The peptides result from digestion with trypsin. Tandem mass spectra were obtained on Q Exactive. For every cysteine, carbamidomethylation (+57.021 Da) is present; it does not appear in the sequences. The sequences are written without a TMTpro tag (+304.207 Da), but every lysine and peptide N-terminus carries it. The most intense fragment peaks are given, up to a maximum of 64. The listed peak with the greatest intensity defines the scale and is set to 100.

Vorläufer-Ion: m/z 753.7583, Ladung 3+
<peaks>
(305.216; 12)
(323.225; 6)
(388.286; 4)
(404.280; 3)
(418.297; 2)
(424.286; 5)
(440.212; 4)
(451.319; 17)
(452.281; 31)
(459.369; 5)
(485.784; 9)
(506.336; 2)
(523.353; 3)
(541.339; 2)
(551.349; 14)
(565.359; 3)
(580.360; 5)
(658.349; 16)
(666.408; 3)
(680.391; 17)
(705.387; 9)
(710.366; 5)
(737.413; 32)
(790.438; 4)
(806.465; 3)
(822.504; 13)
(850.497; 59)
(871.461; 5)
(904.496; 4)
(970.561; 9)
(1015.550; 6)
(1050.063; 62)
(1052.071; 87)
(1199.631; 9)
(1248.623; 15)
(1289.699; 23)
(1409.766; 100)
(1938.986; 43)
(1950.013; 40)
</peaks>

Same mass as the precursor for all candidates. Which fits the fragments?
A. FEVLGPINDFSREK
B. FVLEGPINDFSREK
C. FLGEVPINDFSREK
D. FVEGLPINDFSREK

Candidate D: FVEGLPINDFSREK.

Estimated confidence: 99%
Peak annotations: whole tag at 305.216, a1 at 424.286, internal PIND at 440.212, y1 at 451.319, b1 at 452.281, y5++ at 485.784, a2 at 523.353, b2 at 551.349, y2 at 580.360, b3 at 680.391, y9++ at 705.387, b4 at 737.413, y11++ at 790.438, y4-NH3 at 806.465, a5 at 822.504, b5 at 850.497, y13++ at 904.496, y5 at 970.561, y7 at 1199.631, b9 at 1289.699, y9 at 1409.766